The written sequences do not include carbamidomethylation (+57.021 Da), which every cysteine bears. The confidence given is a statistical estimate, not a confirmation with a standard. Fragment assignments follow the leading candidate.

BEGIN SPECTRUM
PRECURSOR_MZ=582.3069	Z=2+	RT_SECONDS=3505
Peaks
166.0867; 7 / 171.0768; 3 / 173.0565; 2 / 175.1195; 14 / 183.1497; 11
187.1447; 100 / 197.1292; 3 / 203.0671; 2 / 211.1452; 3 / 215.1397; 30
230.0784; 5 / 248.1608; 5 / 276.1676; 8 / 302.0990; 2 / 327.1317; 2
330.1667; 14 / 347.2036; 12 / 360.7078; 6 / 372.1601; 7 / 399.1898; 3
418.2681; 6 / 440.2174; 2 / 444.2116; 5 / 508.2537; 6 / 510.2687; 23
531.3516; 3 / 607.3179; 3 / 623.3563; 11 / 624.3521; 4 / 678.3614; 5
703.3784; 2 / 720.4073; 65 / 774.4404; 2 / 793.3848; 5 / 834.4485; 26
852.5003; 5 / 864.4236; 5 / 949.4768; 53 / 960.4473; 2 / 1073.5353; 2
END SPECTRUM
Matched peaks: 175.1195: y1, 276.1676: y2, 347.2036: y3, 510.2687: y4, 623.3563: y5, 720.4073: y6, 360.7078: y6²⁺, 834.4485: y7, 949.4768: y8, 215.1397: b2, 330.1667: b3, 444.2116: b4, 703.3784: y6-NH3, 197.1292: b2-H2O, 187.1447: a2, 183.1497: int PI-CO, 211.1452: int PI, 230.0784: int DN, 327.1317: int DNP, 440.2174: int LDNP
Ranked matches:
- TLDNPIYATR | firm, 99%
Molecular formula: C51H82N14O17
Mass error: +0.9 ppm
Neutral mass: 1162.599 Da
Stretches of unproven order: T1-L2

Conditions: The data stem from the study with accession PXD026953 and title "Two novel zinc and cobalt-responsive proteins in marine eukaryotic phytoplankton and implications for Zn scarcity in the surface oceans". Conditions of this sample: organism: Thalassiosira pseudonana; strain: CCMP1335; material: whole cells; treatment: cobalt added (no zinc); time: log phase; medium: EDTA-buffered trace metal seawater medium. The proteins underwent trypsin digestion. Instrument | Q Exactive.